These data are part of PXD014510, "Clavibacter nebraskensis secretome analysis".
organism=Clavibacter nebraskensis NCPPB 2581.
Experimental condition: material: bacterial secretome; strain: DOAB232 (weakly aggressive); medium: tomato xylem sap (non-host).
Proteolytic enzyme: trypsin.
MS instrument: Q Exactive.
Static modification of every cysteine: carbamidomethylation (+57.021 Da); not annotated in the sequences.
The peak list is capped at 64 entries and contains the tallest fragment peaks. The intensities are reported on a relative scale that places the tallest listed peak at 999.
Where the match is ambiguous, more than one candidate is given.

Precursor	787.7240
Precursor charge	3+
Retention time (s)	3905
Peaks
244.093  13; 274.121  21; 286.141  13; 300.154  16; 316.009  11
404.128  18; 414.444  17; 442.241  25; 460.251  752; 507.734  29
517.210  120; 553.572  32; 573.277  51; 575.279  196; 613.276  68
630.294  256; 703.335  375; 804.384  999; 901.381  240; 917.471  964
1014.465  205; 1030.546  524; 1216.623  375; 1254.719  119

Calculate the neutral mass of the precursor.
That works out to 2360.150 Da: (m/z − 1.00728) × 3.

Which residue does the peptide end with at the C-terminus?
R (arginine).

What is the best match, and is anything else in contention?
1) ICDQISDSILDALLTQDPTSR | 99%

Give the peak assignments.
y7 804.384 | y8 917.471 | y4 460.251 | y9 1030.546 | y6 703.335 | y11 1216.623 | b5 630.294 | b8-H2O 901.381 | b9-H2O 1014.465 | y5 575.279 | b4 517.210 | b5-NH3 613.276 | y4-H2O 442.241 | b2 274.121 | int(LDA) 300.154 | int(DQ) 244.093 | int(PTS) 286.141

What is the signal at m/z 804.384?
m/z 804.384 is due to y7, that is, the last 7 residues (TQDPTSR), charge 1+.

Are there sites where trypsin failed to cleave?
Missed cleavages: none.

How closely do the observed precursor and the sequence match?
The expected m/z is 787.7249, making the error -1.2 ppm.